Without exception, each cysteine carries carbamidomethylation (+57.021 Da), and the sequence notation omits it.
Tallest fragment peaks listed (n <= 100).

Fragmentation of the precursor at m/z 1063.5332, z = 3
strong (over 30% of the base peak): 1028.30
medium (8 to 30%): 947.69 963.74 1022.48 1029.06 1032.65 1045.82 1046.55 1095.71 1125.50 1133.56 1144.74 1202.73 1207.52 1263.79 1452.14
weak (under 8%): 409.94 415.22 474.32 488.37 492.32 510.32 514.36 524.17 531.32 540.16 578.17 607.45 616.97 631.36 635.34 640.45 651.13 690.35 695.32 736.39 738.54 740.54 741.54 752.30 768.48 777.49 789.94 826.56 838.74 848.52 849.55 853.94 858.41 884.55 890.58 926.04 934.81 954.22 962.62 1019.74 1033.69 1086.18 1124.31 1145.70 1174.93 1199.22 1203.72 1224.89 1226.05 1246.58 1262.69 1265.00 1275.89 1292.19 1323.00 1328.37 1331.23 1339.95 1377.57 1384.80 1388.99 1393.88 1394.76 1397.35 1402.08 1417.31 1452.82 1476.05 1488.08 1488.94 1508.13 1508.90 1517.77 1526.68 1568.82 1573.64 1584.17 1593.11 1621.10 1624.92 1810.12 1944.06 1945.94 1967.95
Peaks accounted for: 635.34 -> b6, 740.54 -> y6-H2O, 926.04 -> y15++, 963.74 -> b17++, 1028.30 -> b18++, 1125.50 -> b20-H2O++, 1133.56 -> y9, 1262.69 -> y10, 1377.57 -> y11, 1393.88 -> b24++, 1517.77 -> b26++, 1568.82 -> b14
Match: GITTFDLVQNK(+8)LTEDQDEPDYELITFK(+8) (prob. 0.75) / anything else (prob. 0.25)
Measured neutral mass: 3187.578 Da

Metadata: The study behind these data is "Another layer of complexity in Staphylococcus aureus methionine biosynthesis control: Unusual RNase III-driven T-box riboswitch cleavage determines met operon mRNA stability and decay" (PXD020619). Organism: Staphylococcus aureus subsp. aureus str. Newman. Recorded for this sample: strain: Newman; material: cells; medium: chemically defined medium without methionine; treatment: methionine addition after methionine deprivation; dose: 10 mM methionine. The enzyme used for digestion was trypsin. Fragments were measured at unit resolution, so match them within 0.5 m/z.